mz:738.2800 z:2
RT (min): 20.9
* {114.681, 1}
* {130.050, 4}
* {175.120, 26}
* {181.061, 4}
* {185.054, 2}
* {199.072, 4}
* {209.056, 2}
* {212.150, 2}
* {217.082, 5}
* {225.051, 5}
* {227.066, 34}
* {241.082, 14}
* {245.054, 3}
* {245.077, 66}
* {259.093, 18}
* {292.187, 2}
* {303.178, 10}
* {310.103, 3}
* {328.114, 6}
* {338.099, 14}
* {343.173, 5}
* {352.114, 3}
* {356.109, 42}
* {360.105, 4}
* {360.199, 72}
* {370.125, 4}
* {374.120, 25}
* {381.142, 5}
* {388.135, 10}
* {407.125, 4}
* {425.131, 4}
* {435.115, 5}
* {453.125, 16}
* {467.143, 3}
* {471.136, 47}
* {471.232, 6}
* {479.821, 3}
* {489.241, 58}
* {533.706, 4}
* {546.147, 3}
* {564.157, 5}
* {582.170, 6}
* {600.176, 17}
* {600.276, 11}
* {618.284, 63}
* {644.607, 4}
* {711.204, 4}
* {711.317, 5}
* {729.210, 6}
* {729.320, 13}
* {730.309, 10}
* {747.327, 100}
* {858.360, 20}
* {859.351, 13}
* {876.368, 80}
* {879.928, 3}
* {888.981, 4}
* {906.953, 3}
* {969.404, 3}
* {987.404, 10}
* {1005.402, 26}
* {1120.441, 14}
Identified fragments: 175.120 y1; 303.178 y2; 360.199 y3; 489.241 y4; 618.284 y5; 747.327 y6; 876.368 y7; 1120.441 y9; 227.066 b2; 356.109 b3; 471.136 b4; 600.176 b5; 343.173 y3-NH3; 471.232 y4-H2O; 600.276 y5-H2O; 729.320 y6-H2O; 858.360 y7-H2O; 859.351 y7-NH3; 987.404 y8-H2O; 209.056 b2-H2O; 338.099 b3-H2O; 453.125 b4-H2O; 582.170 b5-H2O; 711.204 b6-H2O; 199.072 a2; 328.114 a3; 217.082 int(DE-CO); 241.082 int(EE-H2O); 245.077 int(DE); 259.093 int(EE); 360.105 int(DED); 370.125 int(EEE-H2O); 374.120 int(EDE); 388.135 int(EEE)
Rank 1: (-17.03)-QDEDEEEEEGQR
Est. probability: 0.90
Modified residues: cyclisation to pyroglutamate on the N-terminus
Calculated mass: 1474.5332 Da
Error: +8.3 ppm
Explained intensity: 87%
Backbone bonds with an ion: 10 of 11
Protein match: NSFL1 cofactor p47 (NSFL1C, Q9UNZ2)
Location: 82-93
Species: Homo sapiens
Measured neutral mass: 1474.545 Da
Order not fixed by the main ion series: Q1-D2

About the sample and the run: Organism: Homo sapiens. Peptide fragmentation: HCD.